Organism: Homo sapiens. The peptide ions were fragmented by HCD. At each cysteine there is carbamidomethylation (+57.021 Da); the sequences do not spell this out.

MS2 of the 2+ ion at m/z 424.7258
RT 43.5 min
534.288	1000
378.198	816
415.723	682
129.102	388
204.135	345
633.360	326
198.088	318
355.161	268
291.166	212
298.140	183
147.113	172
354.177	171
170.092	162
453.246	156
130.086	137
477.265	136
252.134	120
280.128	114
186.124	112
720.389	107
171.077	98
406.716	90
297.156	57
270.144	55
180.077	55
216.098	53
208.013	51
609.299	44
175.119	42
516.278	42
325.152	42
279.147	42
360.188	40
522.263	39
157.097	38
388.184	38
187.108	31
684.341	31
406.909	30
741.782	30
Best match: QSVGVSSGK
Estimated confidence: high
Alternatives: none found
Elemental formula: C34H61N11O14 | Monoisotopic mass: 847.4399 Da | Precursor error: -3.4 ppm | Share of listed intensity explained: 84% | Cleavages seen: 8 of 8 | Source protein: Apoptosis-inducing factor 1, mitochondrial (AIFM1, O95831) | Observed mass: 847.437 Da | Order not fixed by the main ion series: none
Fragment matches:
147.113,y(1)
204.135,y(2)
291.166,y(3)
378.198,y(4)
477.265,y(5)
534.288,y(6)
633.360,y(7)
720.389,y(8)
216.098,b(2)
129.102,y(1)-H2O
130.086,y(1)-NH3
186.124,y(2)-H2O
187.108,y(2)-NH3
360.188,y(4)-H2O
516.278,y(6)-H2O
198.088,b(2)-H2O
297.156,b(3)-H2O
298.140,b(3)-NH3
354.177,b(4)-H2O
355.161,b(4)-NH3
453.246,b(5)-H2O
415.723,precursor-H2O²⁺
157.097,VG internal